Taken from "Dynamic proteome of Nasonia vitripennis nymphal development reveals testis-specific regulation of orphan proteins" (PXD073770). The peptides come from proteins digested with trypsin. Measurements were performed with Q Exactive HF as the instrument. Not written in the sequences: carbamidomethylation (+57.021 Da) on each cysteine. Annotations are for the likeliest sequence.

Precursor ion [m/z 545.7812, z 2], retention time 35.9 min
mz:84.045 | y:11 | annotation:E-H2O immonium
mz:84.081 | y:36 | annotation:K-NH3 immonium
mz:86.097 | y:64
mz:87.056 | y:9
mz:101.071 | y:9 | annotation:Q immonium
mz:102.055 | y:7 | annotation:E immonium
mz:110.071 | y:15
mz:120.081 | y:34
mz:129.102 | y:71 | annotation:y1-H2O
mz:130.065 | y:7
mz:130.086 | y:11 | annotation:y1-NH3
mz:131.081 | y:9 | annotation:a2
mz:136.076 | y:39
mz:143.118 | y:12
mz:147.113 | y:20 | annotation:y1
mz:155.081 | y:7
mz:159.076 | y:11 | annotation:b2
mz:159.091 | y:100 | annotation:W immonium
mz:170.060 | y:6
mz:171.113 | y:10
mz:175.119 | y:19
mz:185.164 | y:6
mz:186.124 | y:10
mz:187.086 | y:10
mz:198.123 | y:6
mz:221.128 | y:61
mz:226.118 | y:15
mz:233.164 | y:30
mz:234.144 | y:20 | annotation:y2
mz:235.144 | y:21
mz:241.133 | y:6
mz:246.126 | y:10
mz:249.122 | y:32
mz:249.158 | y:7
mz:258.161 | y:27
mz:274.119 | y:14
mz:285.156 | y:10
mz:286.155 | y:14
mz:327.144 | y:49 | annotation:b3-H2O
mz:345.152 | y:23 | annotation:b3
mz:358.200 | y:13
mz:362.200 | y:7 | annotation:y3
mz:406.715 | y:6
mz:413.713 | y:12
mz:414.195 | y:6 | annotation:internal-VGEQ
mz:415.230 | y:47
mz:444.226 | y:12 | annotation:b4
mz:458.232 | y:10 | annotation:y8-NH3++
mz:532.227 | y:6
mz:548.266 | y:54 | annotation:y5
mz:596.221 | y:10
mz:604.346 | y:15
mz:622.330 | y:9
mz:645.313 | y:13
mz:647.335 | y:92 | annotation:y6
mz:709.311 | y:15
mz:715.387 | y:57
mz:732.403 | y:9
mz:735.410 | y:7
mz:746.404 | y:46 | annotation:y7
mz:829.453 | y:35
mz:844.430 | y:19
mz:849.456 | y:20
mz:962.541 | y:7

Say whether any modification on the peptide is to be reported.
The answer is no.

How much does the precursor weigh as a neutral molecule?
Taking the proton mass 1.00728 off the m/z and then multiplying by 2 gives 1089.548 Da.

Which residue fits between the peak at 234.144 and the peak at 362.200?
Between the peaks lies a gap of 128.056, matching glutamine (Q), for which the residue mass is 128.059.

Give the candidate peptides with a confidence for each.
ASWVVGEQSK
Confidence in the match: very high, 99%